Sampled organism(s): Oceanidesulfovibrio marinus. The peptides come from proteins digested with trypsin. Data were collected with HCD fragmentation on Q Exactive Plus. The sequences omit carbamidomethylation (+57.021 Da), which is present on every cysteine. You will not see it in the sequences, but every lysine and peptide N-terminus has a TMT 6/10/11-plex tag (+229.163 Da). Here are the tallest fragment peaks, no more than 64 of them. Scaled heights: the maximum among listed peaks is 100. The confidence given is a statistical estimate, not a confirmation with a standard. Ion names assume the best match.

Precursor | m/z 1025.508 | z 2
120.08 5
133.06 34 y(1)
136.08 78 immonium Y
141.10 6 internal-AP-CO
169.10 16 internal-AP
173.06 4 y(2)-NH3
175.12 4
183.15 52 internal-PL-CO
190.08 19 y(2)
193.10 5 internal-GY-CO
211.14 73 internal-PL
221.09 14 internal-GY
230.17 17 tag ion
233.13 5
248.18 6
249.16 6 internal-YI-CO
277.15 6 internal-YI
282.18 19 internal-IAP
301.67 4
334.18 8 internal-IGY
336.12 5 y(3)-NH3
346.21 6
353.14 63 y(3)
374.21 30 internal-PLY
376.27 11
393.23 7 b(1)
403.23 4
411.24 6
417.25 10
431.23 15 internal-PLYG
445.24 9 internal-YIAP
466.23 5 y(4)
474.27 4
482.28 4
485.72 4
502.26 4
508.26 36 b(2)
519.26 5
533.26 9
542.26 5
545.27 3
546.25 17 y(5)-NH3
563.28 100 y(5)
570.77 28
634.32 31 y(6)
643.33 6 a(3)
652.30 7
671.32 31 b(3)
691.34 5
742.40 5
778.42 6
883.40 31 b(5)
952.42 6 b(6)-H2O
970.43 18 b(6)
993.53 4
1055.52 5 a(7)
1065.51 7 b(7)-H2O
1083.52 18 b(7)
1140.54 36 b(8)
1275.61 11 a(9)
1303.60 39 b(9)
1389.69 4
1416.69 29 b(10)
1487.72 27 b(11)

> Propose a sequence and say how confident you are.
YDYPDSIGYIAPLYGN 99%